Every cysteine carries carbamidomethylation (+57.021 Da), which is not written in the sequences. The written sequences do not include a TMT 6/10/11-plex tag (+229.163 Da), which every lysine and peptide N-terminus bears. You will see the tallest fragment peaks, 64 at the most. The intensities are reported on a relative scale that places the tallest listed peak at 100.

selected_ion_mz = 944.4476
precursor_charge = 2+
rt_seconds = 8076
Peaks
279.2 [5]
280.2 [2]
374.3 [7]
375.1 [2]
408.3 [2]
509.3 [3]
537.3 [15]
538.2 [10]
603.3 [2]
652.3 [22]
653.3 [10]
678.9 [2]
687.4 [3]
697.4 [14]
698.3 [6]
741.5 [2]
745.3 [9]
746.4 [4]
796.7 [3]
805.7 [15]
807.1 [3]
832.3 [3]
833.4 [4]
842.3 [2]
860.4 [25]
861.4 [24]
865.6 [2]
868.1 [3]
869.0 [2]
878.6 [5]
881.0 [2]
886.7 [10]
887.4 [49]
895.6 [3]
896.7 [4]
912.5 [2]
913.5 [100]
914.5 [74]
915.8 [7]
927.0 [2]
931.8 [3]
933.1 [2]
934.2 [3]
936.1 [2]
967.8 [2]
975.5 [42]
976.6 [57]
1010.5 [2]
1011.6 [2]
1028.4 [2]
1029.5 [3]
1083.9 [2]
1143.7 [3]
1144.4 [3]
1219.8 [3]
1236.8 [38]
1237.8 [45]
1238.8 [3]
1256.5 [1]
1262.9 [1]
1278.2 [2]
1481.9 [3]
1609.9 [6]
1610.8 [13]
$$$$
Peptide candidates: {"VGDDEPAPPEPFEYP": "99%"}
Modified residues: only the fixed ones
Formula: C84[13C]4H123N16[15N]O29
Backbone bonds with an ion: 6 of 14
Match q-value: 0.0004
Source protein: 26S proteasome non-ATPase regulatory subunit 1 B (PAPYR_5633, A0ABQ8UL47)
Residues: 905-919
Taxon: Paratrimastix pyriformis
Precursor neutral mass: 1886.881 Da
Interpreted peaks: 279.2 = y2, 408.3 = y3, 537.3 = y4-H2O, 652.3 = y5, 653.3 = y5 iso1, 745.3 = b5, 746.4 = b5 iso1, 860.4 = y7-H2O, 878.6 = y7, 895.6 = b7-H2O, 913.5 = b7, 914.5 = b7 iso1, 975.5 = y8, 1010.5 = b8, 1143.7 = y10, 1236.8 = b10, 1609.9 = b13

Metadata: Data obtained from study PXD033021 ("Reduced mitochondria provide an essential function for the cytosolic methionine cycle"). The sample under study is from Paratrimastix pyriformis. Sample details: material: cells; tmt channels: differential centrifugation subcellular fractions (LOPIT). The digestion used trypsin. Peptides were fragmented with CID and the spectra were recorded on Orbitrap Fusion. The fragment scans are low resolution (about ±0.5 m/z).